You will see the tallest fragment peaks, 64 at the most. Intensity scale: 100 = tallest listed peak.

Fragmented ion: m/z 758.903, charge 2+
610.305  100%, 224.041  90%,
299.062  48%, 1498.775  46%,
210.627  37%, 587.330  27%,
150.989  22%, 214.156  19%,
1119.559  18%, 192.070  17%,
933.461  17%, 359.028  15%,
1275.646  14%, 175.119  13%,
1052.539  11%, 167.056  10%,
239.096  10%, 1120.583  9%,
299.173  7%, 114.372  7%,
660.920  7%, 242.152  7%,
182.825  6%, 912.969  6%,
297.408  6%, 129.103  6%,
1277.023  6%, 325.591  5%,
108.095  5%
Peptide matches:
1. QIGVSVSHVPHSNR	90%
Calculated monoisotopic mass: 1515.7906 Da
Bonds covered: 6 of 13
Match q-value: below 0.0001
Species: Bacillus subtilis
Observed mass: 1515.791 Da
Stretches of unproven order: Q1-I2, S5-V6, S7-V9, P10-N13
Annotated peaks: 175.119 y1; 610.305 y5; 933.461 y8; 1119.559 y10; 1275.646 y12; 242.152 b2; 299.173 b3; 214.156 a2

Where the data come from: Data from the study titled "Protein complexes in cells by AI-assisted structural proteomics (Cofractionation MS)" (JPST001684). Source species: Bacillus subtilis subsp. subtilis str. 168. Sample details: strain: 168. Protein cleavage by trypsin. Tandem mass spectra were obtained on Q Exactive.